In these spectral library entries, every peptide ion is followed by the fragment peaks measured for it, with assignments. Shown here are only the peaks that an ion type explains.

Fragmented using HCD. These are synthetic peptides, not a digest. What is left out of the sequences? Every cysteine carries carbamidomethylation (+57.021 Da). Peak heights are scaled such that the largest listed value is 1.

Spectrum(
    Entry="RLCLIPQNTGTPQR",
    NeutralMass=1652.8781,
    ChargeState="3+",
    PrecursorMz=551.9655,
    mzs=[175.1191, 215.6159, 340.1604, 383.2005, 400.2296, 430.2224, 515.3118, 543.3070, 558.2989, 628.3975, 656.3911, 755.3833, 756.3633, 773.3898, 998.4991],
    intensities=[0.554, 0.152, 0.161, 0.211, 0.335, 0.369, 0.570, 0.885, 0.428, 0.863, 1.000, 0.153, 0.153, 0.457, 0.259],
    label=["y1", "b3^2", "internal PQN", "y3-17", "y3", "b3", "a4", "b4", "y5", "a5", "b5", "y7-18", "y7-17", "y7", "y9"]
)
Estimated confidence: 0.99

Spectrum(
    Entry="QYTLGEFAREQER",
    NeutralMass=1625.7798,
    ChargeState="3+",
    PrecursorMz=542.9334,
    mzs=[120.0808, 136.0758, 175.1189, 187.1441, 215.1389, 219.1125, 264.1342, 274.1185, 275.1001, 292.1290, 375.1658, 376.1498, 394.7044, 432.2196, 468.2380, 532.7597, 536.9301, 552.2660, 552.7597, 617.8121, 659.3298, 668.3359, 674.3148, 700.3361, 749.8682, 771.3733, 918.4460, 1104.5105],
    intensities=[0.036, 0.055, 0.095, 0.105, 0.024, 0.022, 0.109, 0.073, 0.032, 0.028, 0.032, 0.097, 0.022, 0.031, 0.189, 0.106, 1.000, 0.027, 0.033, 0.517, 0.037, 0.914, 0.031, 0.028, 0.117, 0.034, 0.020, 0.025],
    label=["F immonium", "Y immonium", "y1", "internal TL-28", "internal TL", "internal FA", "a2", "b2-18", "b2-17", "b2", "b3-18", "b3-17", "y6^2", "y3", "y7^2", "y8^2", "prec-18^3", "y9-18^2", "y9-17^2", "y10^2", "y11-18^2", "y11^2", "b6-18", "y5-17", "y12^2", "y6-17", "y7-17", "y9-17"]
)
Estimated confidence: 0.90
Also possible: QYTLGEFAERQER, probability 0.10

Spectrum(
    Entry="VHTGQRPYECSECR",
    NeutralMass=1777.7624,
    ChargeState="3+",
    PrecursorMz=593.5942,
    mzs=[110.0714, 175.1188, 209.1395, 237.1344, 239.1136, 318.1220, 335.1491, 338.1816, 443.2347, 551.2242, 560.5720, 587.5909, 692.7890, 711.2553, 713.8082, 721.3007, 762.8190, 763.3189, 771.8243, 831.3492, 831.8441, 840.3533, 1100.4117],
    intensities=[0.098, 0.017, 0.063, 0.292, 0.028, 0.011, 0.082, 0.028, 0.018, 0.016, 0.255, 0.210, 0.016, 0.027, 0.011, 0.255, 0.119, 0.123, 1.000, 0.013, 0.018, 0.043, 0.050],
    label=["H immonium", "y1", "a2", "b2", "internal HT", "y2-17", "y2", "b3", "internal TGQR", "y4", "y13^3", "prec-18^3", "y10^2", "y5", "b12-18^2", "y11^2", "y12-18^2", "y12-18^2 iso1", "y12^2", "y13-18^2", "y13-17^2", "y13^2", "y8"]
)
Estimated confidence: 0.99